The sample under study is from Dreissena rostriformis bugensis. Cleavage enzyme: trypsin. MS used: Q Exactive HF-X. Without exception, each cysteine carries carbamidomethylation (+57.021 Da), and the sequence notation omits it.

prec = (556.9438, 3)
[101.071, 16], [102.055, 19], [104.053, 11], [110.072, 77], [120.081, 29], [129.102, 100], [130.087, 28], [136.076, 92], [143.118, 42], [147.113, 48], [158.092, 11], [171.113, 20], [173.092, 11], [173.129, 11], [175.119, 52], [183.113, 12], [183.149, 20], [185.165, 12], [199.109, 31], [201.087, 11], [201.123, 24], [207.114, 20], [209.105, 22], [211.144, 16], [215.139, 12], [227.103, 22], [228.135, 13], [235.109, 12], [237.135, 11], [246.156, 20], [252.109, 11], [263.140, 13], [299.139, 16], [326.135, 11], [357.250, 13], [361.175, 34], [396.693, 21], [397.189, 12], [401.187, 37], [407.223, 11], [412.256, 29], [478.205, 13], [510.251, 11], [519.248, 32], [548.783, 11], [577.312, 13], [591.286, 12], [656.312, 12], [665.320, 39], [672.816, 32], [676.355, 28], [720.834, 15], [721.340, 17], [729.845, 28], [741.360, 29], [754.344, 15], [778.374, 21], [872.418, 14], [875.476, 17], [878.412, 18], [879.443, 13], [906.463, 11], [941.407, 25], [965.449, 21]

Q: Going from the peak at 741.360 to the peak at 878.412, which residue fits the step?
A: Observed 137.052, residue mass 137.059, matched to histidine (H).

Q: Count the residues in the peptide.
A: Residue count: 16.

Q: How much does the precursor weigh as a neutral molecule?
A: The value is 1667.810 Da, the product of (m/z − 1.00728) and 3.

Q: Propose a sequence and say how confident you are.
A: LPEGGHLSHGFMTGTK (prob. 99%)

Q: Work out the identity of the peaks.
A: [(102.055, "E immonium"), (104.053, "M immonium"), (110.072, "H immonium"), (120.081, "F immonium"), (129.102, "y1-H2O"), (130.087, "y1-NH3"), (147.113, "y1"), (183.149, "a2"), (211.144, "b2"), (252.109, "GGH internal"), (478.205, "PEGGH internal"), (519.248, "y15+++"), (591.286, "b6"), (656.312, "y13-H2O++"), (665.320, "y13++"), (720.834, "y14-H2O++"), (721.340, "y14-NH3++"), (729.845, "y14++"), (741.360, "y7"), (778.374, "y15++"), (878.412, "y8"), (965.449, "y9")]